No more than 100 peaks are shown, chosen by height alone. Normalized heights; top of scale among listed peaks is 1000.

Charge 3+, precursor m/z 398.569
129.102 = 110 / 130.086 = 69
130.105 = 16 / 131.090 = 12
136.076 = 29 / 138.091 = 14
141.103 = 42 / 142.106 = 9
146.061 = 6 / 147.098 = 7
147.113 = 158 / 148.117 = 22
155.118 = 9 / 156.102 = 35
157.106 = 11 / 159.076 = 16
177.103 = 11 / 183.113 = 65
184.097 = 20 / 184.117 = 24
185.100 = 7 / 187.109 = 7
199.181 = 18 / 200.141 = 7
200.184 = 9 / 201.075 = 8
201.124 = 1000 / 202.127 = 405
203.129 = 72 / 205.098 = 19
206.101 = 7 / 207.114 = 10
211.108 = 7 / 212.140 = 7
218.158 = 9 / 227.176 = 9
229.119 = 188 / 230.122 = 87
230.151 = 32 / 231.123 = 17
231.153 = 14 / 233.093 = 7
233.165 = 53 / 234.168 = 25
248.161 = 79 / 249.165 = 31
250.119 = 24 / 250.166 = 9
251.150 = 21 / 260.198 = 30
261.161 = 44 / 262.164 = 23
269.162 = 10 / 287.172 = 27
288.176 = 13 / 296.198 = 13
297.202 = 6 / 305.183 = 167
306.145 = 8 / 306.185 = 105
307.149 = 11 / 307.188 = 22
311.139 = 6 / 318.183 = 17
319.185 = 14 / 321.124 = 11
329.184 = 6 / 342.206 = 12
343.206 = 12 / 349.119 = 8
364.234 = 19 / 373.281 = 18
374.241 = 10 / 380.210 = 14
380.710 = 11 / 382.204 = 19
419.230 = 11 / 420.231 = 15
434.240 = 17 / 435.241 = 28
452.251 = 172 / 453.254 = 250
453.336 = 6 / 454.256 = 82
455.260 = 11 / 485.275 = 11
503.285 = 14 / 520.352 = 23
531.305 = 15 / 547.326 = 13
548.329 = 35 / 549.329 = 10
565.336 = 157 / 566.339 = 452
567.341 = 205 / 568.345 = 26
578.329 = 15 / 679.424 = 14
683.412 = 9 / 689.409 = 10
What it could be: {"IHLVDIENIK": "90%"}
Mods: none; Calculated monoisotopic mass: 1192.6816 Da; Cleavages seen: 7 of 9; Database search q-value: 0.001; Neutral mass: 1192.685 Da; Order not fixed by the main ion series: I1-H2, V4-D5
Marked peaks: y1-H2O at 129.10, y1-NH3 at 130.09, y1-H2O isotope at 130.11, y1-NH3 isotope at 131.09, y1 at 147.11, y1 isotope at 148.12, b2 at 251.15, y2 at 260.20, b3 at 364.23, y3 at 374.24, y4-H2O at 485.28, y4 at 503.29, b5 at 578.33

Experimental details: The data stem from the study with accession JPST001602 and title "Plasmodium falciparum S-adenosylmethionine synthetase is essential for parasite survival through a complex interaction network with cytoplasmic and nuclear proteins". Biotin labelling (50 µM); streptavidin bead enrichment; SP3 tryptic digestion; nanoLC on HSS-T3 C18 with a 40-min gradient; Orbitrap Exploris 480 positive-mode DDA Top10; label-free quantification in MaxQuant; three technical replicates. Conditions of this sample: organism: Plasmodium falciparum; strain: NF54; extract: streptavidin pull-down of biotinylated proteins; method: nanoLC-MS/MS Orbitrap Exploris 480 DDA positive mode. Proteins were cut into peptides with trypsin. Tandem mass spectra were obtained by HCD.